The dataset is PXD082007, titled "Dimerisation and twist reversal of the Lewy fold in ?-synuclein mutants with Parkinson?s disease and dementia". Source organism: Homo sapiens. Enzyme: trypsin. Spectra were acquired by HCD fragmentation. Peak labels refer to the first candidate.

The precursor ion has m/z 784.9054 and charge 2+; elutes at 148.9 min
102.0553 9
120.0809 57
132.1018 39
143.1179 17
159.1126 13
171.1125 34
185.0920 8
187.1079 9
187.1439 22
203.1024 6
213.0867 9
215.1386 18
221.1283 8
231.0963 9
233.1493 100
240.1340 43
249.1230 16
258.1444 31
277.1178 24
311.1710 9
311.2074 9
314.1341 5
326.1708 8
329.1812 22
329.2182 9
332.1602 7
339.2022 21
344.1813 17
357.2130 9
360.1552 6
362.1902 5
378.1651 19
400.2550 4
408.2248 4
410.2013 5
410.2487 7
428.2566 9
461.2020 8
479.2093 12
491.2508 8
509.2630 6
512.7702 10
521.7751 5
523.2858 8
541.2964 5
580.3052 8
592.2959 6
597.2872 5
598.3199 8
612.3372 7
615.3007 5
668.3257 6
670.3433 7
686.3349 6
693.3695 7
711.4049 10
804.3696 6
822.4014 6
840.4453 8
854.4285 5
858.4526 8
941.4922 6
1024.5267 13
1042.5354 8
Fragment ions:
- 132.1018: y(1)
- 233.1493: y(2)
- 362.1902: y(3)
- 509.2630: y(4)
- 171.1125: b(2)
- 258.1444: b(3)
- 357.2130: b(4)
- 858.4526: b(9)
- 215.1386: y(2)-H2O
- 344.1813: y(3)-H2O
- 491.2508: y(4)-H2O
- 592.2959: y(5)-H2O
- 240.1340: b(3)-H2O
- 339.2022: b(4)-H2O
- 598.3199: b(7)-H2O
- 711.4049: b(8)-H2O
- 840.4453: b(9)-H2O
- 941.4922: b(10)-H2O
- 1042.5354: b(11)-H2O
- 143.1179: a(2)
- 329.2182: a(4)
- 159.1126: int SV-CO
- 185.0920: int TT-H2O
- 187.1079: int SV
- 203.1024: int TT
- 213.0867: int ET-H2O
- 221.1283: int TF-CO
- 231.0963: int ET
- 249.1230: int TF
- 277.1178: int FE
- 329.1812: int ASVA
- 360.1552: int TFE-H2O
- 378.1651: int TFE
- 479.2093: int ETTF
- 102.0553: Imm-E
- 120.0809: Imm-F
Candidates:
#1 VASVASTLETTFETI - 99%
Mods: none
Molecular formula: C69H113N15O26
Monoisotopic mass: 1567.7981 Da
Precursor error: -1.2 ppm
Backbone bonds with an ion: 8 of 14
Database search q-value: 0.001
Protein: Isoleucine--tRNA ligase, mitochondrial (IARS2, Q9NSE4)
Protein's organism: Homo sapiens
Precursor neutral mass: 1567.796 Da
Termini: one end was not made by the enzyme